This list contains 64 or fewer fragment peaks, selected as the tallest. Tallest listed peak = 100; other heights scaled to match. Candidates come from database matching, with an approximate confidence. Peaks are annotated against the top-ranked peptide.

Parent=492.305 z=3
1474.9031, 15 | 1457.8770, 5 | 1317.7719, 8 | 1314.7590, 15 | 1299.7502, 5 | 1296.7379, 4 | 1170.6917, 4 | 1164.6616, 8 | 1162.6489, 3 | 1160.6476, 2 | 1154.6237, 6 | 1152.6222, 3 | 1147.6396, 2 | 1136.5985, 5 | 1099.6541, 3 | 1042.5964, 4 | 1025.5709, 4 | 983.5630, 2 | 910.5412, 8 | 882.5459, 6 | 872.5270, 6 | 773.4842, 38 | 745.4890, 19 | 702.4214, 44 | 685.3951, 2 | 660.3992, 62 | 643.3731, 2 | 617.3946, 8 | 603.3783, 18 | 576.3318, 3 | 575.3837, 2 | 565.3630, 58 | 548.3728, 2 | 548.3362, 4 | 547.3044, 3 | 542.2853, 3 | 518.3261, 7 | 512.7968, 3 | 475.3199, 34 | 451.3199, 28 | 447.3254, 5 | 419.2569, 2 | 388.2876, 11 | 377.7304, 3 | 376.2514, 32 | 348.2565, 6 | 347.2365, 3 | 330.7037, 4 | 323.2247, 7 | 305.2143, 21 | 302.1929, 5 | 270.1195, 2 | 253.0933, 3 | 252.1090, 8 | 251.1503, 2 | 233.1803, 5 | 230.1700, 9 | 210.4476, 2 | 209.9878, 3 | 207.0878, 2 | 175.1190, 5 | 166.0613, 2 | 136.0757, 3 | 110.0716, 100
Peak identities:
451.3199,y1
565.3630,y2
702.4214,y3
872.5270,y5
1099.6541,y7
376.2514,b1
475.3199,b2
603.3783,b3
660.3992,b4
773.4842,b5
910.5412,b6
512.7968,b7^2+
548.3362,y2-NH3
685.3951,y3-NH3
983.5630,y6-NH3
643.3731,b4-NH3
348.2565,a1
447.3254,a2
575.3837,a3
745.4890,a5
882.5459,a6
1474.9031,prec
251.1503,int. LH
252.1090,int. HN
110.0716,imm. H
305.2143,whole tag
Top hit: (tmtpro)-AVQGLHNK(tmtpro), probability 0.99
PTMs: a TMTpro tag on the N-terminus and a TMTpro tag on K8 | Theoretical neutral mass: 1473.8913 Da | Backbone bonds with an ion: 7 of 7 | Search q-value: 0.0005 | Protein match: Syntaxin-16 (STX16, A0A9F2WDH2) | Position in protein: 140-147 | Order taken from the database: none

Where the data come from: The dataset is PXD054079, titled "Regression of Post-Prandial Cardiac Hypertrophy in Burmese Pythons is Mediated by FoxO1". The analysed material came from Python bivittatus. Sample details: material: heart ventricle tissue; mixed: pooled feeding timepoints (TMT multiplex). Proteins were cut into peptides with trypsin. Instrument of acquisition: Q Exactive HF-X. Charge deconvolution was applied to those fragments whose charge was readable.